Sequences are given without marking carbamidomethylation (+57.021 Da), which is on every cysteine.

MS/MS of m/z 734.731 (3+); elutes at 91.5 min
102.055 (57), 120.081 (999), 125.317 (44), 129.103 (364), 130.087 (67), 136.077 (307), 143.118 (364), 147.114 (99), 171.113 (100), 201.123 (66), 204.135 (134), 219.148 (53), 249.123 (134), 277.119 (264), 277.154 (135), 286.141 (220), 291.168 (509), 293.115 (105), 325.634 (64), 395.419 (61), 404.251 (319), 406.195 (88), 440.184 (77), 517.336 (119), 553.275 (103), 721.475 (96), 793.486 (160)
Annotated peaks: 147.11 y1 +K, 204.14 y2 +G, 291.17 y3 +S, 404.25 y4 +L, 517.34 y5 +I, 793.49 y7 +YL, 171.11 b2 +AV, 286.14 b3 +D, 129.10 y1-H2O, 130.09 y1-NH3, 143.12 a2, 201.12 internal LS, 249.12 internal FE-CO, 277.12 internal FE, 277.15 internal YL, 293.12 internal EY, 440.18 internal FEY, 102.06 imm(E), 120.08 imm(F), 136.08 imm(Y)
Best hit: AVDIKDAFSSVFEYLILSGK
Est. probability: 90%
Could also be: none
Modifications: none
Chemical formula: C103H160N22O31
Cleavages seen: 8 of 19
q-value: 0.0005
Protein match: Phosphoenolpyruvate-protein phosphotransferase (ptsP, A0A0B7H0V0)
Protein positions: 131-150
Observed mass: 2201.171 Da

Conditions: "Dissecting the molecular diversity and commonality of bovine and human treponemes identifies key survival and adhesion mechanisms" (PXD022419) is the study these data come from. Recorded for this sample: material: cell pellet. The peptides result from digestion with trypsin. Mass spectrometer used: Q Exactive.